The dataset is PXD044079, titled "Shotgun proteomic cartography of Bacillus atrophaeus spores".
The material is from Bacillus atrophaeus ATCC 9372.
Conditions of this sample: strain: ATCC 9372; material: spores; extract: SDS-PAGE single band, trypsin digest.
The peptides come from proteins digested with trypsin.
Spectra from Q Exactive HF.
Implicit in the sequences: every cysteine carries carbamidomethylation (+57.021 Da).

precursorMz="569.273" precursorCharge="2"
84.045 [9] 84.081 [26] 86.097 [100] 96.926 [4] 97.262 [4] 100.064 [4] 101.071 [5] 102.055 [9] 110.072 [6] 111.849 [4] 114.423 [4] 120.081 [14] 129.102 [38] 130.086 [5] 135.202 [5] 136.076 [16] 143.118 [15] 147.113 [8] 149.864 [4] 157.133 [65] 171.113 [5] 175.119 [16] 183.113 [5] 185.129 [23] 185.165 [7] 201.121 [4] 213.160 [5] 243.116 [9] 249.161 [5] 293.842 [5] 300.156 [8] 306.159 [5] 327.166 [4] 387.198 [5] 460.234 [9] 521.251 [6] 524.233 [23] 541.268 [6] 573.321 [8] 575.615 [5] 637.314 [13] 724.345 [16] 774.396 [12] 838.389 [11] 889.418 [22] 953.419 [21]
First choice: ALDNSLAM(+15.99)MR - 90% or ALDNSLAMM(+15.99)R - 10%
Share of listed intensity explained: 60% | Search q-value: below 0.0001 | Taxon: Bacillus atrophaeus
What each peak is (best match):
| m/z | ion |
|---|---|
| 86.097 | L/I immonium |
| 157.133 | a2 |
| 524.233 | y4 |
| 185.129 | b2 |
| 889.418 | y8-CH4SO |
| 953.419 | y8 |
| 175.119 | y1 |
| 724.345 | y6 |
| 637.314 | y5 |
| 774.396 | y7-CH4SO |
| 838.389 | y7 |
| 460.234 | y4-CH4SO |
| 300.156 | b3 |
| 573.321 | y5-CH4SO |
| 183.113 | int(SL-H2O) |
| 306.159 | y2 |
| 201.121 | int(SL) |